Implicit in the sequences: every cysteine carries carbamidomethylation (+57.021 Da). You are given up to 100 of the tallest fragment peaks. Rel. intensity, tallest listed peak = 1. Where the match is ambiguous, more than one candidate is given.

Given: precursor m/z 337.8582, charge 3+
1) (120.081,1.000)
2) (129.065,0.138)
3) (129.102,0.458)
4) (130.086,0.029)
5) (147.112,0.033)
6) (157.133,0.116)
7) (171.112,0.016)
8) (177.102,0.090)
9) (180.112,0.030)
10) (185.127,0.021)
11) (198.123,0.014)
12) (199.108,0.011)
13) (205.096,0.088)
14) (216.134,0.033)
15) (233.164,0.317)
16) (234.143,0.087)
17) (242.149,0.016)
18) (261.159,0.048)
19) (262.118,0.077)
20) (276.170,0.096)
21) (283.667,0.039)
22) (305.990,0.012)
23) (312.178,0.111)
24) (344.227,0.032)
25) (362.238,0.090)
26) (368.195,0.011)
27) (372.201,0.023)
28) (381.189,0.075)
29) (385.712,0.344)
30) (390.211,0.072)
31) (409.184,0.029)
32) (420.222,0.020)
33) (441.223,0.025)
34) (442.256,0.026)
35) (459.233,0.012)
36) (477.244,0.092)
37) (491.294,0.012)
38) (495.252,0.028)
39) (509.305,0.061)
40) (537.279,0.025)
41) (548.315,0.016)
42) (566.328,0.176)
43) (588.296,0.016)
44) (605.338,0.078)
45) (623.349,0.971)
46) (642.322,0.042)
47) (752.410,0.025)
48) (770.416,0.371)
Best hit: GAIFGGFKSK [99%]
Monoisotopic mass: 1010.5549 Da | Bonds covered: 8 of 9 | Protein match: Alcohol dehydrogenase 1C (ADH1C, P00326) | Order taken from the database: G1-A2
Fragment annotation: 120.081 (imm(F)); 129.065 (b2); 129.102 (y1-H2O); 130.086 (y1-NH3); 147.112 (y1); 157.133 (int. AI-CO); 177.102 (int. FG-CO); 185.127 (int. AI); 205.096 (int. FG); 216.134 (y2-H2O); 233.164 (int. IF-CO); 234.143 (y2); 242.149 (b3); 261.159 (int. IF); 262.118 (int. FGG); 276.170 (int. FK); 283.667 (y5^2); 312.178 (y6^2); 344.227 (y3-H2O); 362.238 (y3); 385.712 (y7^2); 390.211 (int. GGFK); 409.184 (int. FGGF); 420.222 (int. GFKS); 442.256 (y8^2); 491.294 (y4-H2O); 509.305 (y4); 548.315 (y5-H2O); 566.328 (y5); 605.338 (y6-H2O); 623.349 (y6); 752.410 (y7-H2O); 770.416 (y7)

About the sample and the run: Sample source (organism): Homo sapiens. Proteins were subjected to digestion with trypsin. Method used for fragmentation: HCD.